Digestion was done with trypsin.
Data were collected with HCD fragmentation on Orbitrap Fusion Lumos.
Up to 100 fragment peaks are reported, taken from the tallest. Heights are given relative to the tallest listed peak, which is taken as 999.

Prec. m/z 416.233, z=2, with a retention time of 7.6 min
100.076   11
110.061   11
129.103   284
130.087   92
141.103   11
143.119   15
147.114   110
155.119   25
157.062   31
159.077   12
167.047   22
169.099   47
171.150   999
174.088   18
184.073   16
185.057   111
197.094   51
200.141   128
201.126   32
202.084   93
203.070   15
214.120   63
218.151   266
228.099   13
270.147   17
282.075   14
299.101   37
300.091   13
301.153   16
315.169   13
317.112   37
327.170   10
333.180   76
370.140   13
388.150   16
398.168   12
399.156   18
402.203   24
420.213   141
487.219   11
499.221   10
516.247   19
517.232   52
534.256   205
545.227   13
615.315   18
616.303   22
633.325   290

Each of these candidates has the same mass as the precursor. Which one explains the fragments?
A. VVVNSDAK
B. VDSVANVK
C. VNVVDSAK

A.

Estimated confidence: 99%
Annotated peaks: y1 147.114; y2 218.151; y3 333.180; y4 420.213; y5 534.256; y6 633.325; y1-H2O 129.103; y1-NH3 130.087; y2-H2O 200.141; y2-NH3 201.126; y3-H2O 315.169; y4-H2O 402.203; y5-H2O 516.247; y5-NH3 517.232; y6-H2O 615.315; y6-NH3 616.303; a2 171.150; int. NS-CO 174.088; int. NS-H2O 184.073; int. SD-H2O 185.057; int. NS 202.084; int. SD 203.070; int. VN 214.120; int. NSD-H2O 299.101; int. VNS 301.153; int. NSD 317.112; int. NSDA 388.150